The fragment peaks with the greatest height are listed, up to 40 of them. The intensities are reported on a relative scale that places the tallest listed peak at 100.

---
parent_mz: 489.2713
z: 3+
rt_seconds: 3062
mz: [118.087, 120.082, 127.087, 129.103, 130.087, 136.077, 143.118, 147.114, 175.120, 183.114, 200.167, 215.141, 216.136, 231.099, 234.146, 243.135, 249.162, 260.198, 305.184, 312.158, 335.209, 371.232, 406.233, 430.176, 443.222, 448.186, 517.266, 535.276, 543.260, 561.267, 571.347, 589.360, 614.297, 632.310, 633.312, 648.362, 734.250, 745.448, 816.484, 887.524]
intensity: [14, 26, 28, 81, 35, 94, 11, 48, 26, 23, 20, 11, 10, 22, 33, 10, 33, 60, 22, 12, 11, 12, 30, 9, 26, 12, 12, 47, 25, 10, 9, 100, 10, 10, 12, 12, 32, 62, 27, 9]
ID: YGGSTIAAGVVTEIK
Assignment confidence: 90%
Modifications: none; Formula: C65H108N16O22; Precursor mass error: +6.6 ppm; Organism: Homo sapiens; Observed mass: 1464.792 Da
Labelled peaks:
- y5, 589.360
- Imm-Y, 136.077
- y1-18, 129.103
- y7, 745.448
- y2, 260.198
- y1, 147.114
- y1-17, 130.087
- y8, 816.484
- internal TE, 231.099
- b5-18, 448.186
- y3-18, 371.232
- internal TI, 215.141
- internal EI, 243.135
- b6-18, 561.267
- b7-18, 632.310
- y5-18, 571.347
- y9, 887.524

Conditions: The sample material stems from Homo sapiens. The proteins were cleaved with trypsin. Fragmentation | HCD.